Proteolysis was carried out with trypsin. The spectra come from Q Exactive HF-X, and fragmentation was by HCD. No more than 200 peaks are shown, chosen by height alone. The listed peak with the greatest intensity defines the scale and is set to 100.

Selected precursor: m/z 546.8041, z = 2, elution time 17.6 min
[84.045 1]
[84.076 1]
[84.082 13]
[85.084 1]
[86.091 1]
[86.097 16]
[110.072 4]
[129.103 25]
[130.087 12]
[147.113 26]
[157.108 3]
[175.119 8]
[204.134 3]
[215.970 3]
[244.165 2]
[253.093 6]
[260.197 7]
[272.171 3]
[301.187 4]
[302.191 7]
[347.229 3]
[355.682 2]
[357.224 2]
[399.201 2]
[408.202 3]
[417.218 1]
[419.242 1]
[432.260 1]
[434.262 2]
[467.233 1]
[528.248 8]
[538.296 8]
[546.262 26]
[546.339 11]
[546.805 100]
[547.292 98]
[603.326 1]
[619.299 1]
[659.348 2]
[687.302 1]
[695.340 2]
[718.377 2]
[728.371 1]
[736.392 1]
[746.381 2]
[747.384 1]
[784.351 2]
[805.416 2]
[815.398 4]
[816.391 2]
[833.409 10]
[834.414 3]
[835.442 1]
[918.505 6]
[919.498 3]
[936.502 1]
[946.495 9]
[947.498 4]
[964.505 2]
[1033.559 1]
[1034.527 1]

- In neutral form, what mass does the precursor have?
  It is 1091.594 Da, since (m/z − 1.00728) × 2 gives that value.

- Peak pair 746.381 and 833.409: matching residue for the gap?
  The gap is 87.028, which matches serine (S), residue mass 87.032.

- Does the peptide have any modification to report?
  None to report.

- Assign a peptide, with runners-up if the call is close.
  RTVSQSSSLK (confidence 99%)

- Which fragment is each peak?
  y1 147.113 | y2 260.197 | y3 347.229 | y4 434.262 | y9 936.502 | b3 357.224 | b6 659.348 | b7 746.381 | b8 833.409 | b9 946.495 | y1-H2O 129.103 | y1-NH3 130.087 | y7-H2O 718.377 | b7-H2O 728.371 | b8-H2O 815.398 | b8-NH3 816.391 | b8-H2O++ 408.202 | a8 805.416 | a9 918.505 | parent-NH3++ 538.296 | parent++ 546.805 | Q-NH3 immonium 84.045 | K-NH3 immonium 84.082 | L/I immonium 86.097 | K-NH3 immonium iso1 85.084 | b7 iso1 747.384 | b8 iso1 834.414 | b9 iso1 947.498

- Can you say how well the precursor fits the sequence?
  Against the calculated m/z of 546.8040, the error is +0.1 ppm.

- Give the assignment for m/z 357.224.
  The annotation at m/z 357.224 is b3, which stands for the first 3 residues (RTV), charge 1+.